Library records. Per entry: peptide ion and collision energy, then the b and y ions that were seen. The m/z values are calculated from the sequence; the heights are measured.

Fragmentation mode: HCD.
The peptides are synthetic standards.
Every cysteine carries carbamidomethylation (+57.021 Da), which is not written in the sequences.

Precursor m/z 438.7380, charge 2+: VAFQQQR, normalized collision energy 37
171.113 / 337 b2; 175.119 / 341 y1; 280.151 / 18 y4 2+
303.178 / 164 y2; 318.181 / 11 b3; 353.685 / 20 y5 2+
431.236 / 524 y3; 446.240 / 5 b4; 559.295 / 701 y4
706.363 / 999 y5; 777.400 / 696 y6

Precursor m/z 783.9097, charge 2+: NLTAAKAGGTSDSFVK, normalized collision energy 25
147.113 / 116 y1; 228.134 / 207 b2; 246.181 / 107 y2
329.182 / 120 b3; 400.219 / 89 b4; 471.256 / 246 b5
480.282 / 274 y4; 548.785 / 36 y11 2+; 584.304 / 29 y12 2+
587.789 / 37 b13 2+; 599.351 / 66 b6; 619.822 / 77 y13 2+
661.323 / 38 b14 2+; 670.346 / 568 y14 2+; 710.857 / 30 b15 2+
726.888 / 90 y15 2+; 727.410 / 132 b8; 783.388 / 999 y7
840.410 / 115 y8; 897.431 / 519 y9; 968.468 / 590 y10
1087.538 / 181 b12; 1096.563 / 289 y11; 1167.600 / 212 y12
1238.638 / 147 y13; 1321.638 / 36 b14; 1339.685 / 105 y14
1420.707 / 97 b15

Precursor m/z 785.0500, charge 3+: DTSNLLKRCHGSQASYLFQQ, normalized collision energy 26
147.076 / 840 y1; 217.082 / 62 b2; 275.135 / 115 y2
422.203 / 81 y3; 828.400 / 162 b15 2+; 909.931 / 421 b16 2+
966.473 / 999 b17 2+; 1040.007 / 740 b18 2+; 1104.037 / 413 b19 2+

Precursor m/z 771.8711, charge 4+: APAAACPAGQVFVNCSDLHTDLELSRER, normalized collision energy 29
169.097 / 150 b2; 175.119 / 69 y1; 240.134 / 210 b3
304.162 / 9 y2; 311.171 / 193 b4; 330.693 / 16 y5 2+
382.208 / 198 b5; 451.756 / 83 y7 2+; 456.913 / 21 y11 3+
460.263 / 8 y3; 495.255 / 4 y12 3+; 509.270 / 5 y8 2+
524.266 / 26 y13 3+; 542.239 / 332 b6; 547.295 / 11 y4
559.794 / 36 y9 2+; 577.609 / 55 y14 3+; 615.623 / 146 y15 3+
628.323 / 81 y10 2+; 639.292 / 33 b7; 648.646 / 108 y16 3+
660.379 / 24 y5; 684.865 / 295 y11 2+; 697.669 / 116 y17 3+
710.329 / 164 b8; 730.692 / 27 y18 3+; 742.379 / 92 y12 2+
767.350 / 118 b9; 773.378 / 8 y19 3+; 785.895 / 273 y13 2+
789.421 / 8 y6; 792.385 / 7 y20 3+; 848.415 / 195 y22 3+
865.910 / 329 y14 2+; 895.409 / 499 b10; 901.759 / 77 y23 3+
922.931 / 999 y15 2+; 925.438 / 10 y24 3+; 972.466 / 603 y16 2+
994.477 / 312 b11; 1017.532 / 10 y8; 1046.000 / 568 y17 2+
1095.534 / 147 y18 2+; 1141.546 / 83 b12; 1159.563 / 11 y19 2+
1188.074 / 65 y20 2+; 1223.593 / 24 y21 2+; 1240.614 / 14 b13
1272.119 / 61 y22 2+; 1368.723 / 10 y11

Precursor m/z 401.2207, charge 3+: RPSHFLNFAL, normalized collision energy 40
132.102 / 257 y1; 203.139 / 21 y2; 239.630 / 189 b4 2+
254.161 / 38 b2; 313.164 / 346 b5 2+; 341.193 / 47 b3
369.706 / 110 b6 2+; 426.727 / 125 b7 2+; 478.252 / 999 b4
625.320 / 290 b5; 738.405 / 82 b6; 852.448 / 104 b7

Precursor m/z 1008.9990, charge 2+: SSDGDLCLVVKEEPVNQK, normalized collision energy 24
275.171 / 162 y2; 389.214 / 334 y3; 575.231 / 70 b6
585.330 / 904 y10 2+; 585.336 / 904 y5; 714.378 / 97 y6
721.887 / 69 y12 2+; 735.261 / 75 b7; 778.429 / 695 y13 2+
843.421 / 302 y7; 848.345 / 173 b8; 864.453 / 999 y15 2+
921.967 / 338 y16 2+; 935.946 / 102 b17 2+; 947.414 / 288 b9
971.516 / 475 y8; 1046.482 / 265 b10; 1070.584 / 577 y9
1169.652 / 305 y10; 1303.620 / 61 b12; 1432.662 / 402 b13
1442.767 / 96 y12

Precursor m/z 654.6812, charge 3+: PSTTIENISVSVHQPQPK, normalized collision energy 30
147.113 / 464 y1; 185.092 / 698 b2; 244.166 / 999 y2
286.140 / 259 b3; 299.171 / 144 y5 2+; 387.187 / 169 b4
460.751 / 152 y8 2+; 469.277 / 891 y4; 500.271 / 224 b5
553.801 / 265 y10 2+; 597.336 / 217 y5; 610.343 / 189 y11 2+
667.365 / 249 y12 2+; 731.886 / 683 y13 2+; 734.394 / 641 y6
743.357 / 373 b7; 788.428 / 275 y14 2+; 833.463 / 339 y7
838.952 / 367 y15 2+; 889.476 / 747 y16 2+; 920.495 / 989 y8
932.992 / 635 y17 2+; 1019.563 / 289 y9; 1106.595 / 675 y10

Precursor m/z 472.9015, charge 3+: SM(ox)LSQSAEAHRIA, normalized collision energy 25
203.139 / 13 y2; 235.075 / 382 b2; 248.653 / 20 y4 2+
284.172 / 49 y5 2+; 348.159 / 60 b3; 348.693 / 13 y6 2+
359.240 / 51 y3; 384.212 / 28 y7 2+; 435.191 / 13 b4
491.757 / 107 y9 2+; 496.299 / 86 y4; 535.273 / 519 y10 2+
567.336 / 92 y5; 591.815 / 999 y11 2+; 665.333 / 37 y12 2+
696.379 / 87 y6; 767.416 / 44 y7; 854.448 / 114 y8
982.506 / 12 y9

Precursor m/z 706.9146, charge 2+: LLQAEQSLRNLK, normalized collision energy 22
147.113 / 342 y1; 227.175 / 119 b2; 260.197 / 93 y2
355.234 / 188 b3; 374.240 / 82 y3; 426.271 / 90 b4
530.341 / 158 y4; 555.314 / 150 b5; 577.320 / 503 b10 2+
593.831 / 999 y10 2+; 633.862 / 319 b11 2+; 650.373 / 254 y11 2+
683.372 / 95 b6; 730.457 / 149 y6; 858.516 / 224 y7
987.558 / 158 y8; 1039.589 / 100 b9; 1058.595 / 363 y9
1153.632 / 135 b10; 1186.654 / 150 y10; 1266.716 / 344 b11